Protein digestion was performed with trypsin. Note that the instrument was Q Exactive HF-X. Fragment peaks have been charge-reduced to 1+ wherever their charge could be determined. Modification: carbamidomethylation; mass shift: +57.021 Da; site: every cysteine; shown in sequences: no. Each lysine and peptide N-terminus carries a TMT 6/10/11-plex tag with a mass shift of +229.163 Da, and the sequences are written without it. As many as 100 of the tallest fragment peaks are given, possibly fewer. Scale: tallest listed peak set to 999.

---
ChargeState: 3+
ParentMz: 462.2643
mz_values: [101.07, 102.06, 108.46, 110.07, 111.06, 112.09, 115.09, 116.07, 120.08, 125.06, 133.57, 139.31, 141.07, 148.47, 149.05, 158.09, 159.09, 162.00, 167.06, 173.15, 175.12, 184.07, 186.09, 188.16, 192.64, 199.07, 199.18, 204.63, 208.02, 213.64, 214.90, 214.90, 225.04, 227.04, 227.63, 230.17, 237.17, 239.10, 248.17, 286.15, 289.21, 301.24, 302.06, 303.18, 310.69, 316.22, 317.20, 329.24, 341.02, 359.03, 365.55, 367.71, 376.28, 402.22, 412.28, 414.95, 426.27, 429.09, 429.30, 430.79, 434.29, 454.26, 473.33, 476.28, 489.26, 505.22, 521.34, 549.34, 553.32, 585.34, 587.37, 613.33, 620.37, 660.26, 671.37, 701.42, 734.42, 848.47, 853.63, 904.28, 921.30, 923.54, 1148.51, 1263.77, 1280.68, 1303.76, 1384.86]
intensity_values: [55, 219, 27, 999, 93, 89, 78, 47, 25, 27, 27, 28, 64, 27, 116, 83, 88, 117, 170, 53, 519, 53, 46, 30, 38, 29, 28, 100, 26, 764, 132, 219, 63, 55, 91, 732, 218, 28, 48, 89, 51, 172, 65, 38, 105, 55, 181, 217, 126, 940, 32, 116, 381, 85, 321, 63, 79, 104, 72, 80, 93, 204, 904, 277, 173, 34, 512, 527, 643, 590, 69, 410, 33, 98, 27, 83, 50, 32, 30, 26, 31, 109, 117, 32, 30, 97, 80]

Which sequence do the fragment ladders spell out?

The precursor, m/z 462.2643 with charge state 3+, has neutral mass 1383.771 Da.

y ladder from the C-terminus, baseline water + proton = 19.018:
y1 376.28: +357.26 = K(+229.16)
y2 473.33: +97.05 = P
y3 587.37: +114.04 = N
y4 701.42: +114.05 = N
Last y ion to MH+: 683.36 = residues left unassigned

b ladder from the N-terminus, baseline proton = 1.007:
b1 329.24: +328.23 = V with the terminal +229.16
b2 476.28: +147.04 = M(+15.99)
b3 613.33: +137.05 = H

Given the precursor mass, the b ion at 613.33 and the y ion at 701.42 break bonds that are 71.04 apart: A

The assignment is VM(ox)HANNPK, and calculation gives its mass as 1383.770 Da.

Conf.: high, 99%
Fragment ions:
ion	m/z
imm. H	110.07
intact tag	230.17
y2²⁺	237.17
a1	301.24
b1	329.24
y1	376.28
b2-CH4SO	412.28
y2	473.33
b2	476.28
b3-CH4SO	549.34
a3	585.34
y3	587.37
b3	613.33
b4-CH4SO	620.37
y4	701.42
b5-CH4SO	734.42
b6-CH4SO	848.47